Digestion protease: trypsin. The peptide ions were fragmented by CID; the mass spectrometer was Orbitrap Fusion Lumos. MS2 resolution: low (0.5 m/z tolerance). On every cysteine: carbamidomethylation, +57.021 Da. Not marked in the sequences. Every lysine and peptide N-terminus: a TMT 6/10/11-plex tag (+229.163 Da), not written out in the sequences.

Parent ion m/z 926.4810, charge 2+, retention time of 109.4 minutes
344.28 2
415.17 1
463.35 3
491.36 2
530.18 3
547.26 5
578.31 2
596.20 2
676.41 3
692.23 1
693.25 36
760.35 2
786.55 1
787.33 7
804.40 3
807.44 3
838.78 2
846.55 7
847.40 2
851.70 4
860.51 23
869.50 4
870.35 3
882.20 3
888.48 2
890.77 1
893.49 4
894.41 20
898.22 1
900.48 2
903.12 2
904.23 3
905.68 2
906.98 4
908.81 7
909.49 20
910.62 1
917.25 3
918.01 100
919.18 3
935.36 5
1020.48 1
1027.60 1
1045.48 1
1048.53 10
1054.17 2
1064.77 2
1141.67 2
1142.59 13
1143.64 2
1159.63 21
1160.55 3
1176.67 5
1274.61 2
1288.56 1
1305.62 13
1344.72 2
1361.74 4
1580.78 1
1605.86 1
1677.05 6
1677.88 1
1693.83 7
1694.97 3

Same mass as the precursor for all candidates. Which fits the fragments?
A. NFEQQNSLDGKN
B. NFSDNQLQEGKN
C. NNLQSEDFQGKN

(B)
Matched b and y fragment ions: 6 for A, 18 for B and 5 for C.

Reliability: 0.99
Annotation:
a2 463.35
y3-NH3 530.18
y3 547.26
b4 693.25
y5-NH3 787.33
y5 804.40
b5 807.44
b11 2+ 860.51
y6-NH3 900.48
b6 935.36
b7 1048.53
y8-NH3 1142.59
y8-NH3 13C 1143.64
y8 1159.63
y8 13C 1160.55
b8 1176.67
b9 1305.62
y10 1361.74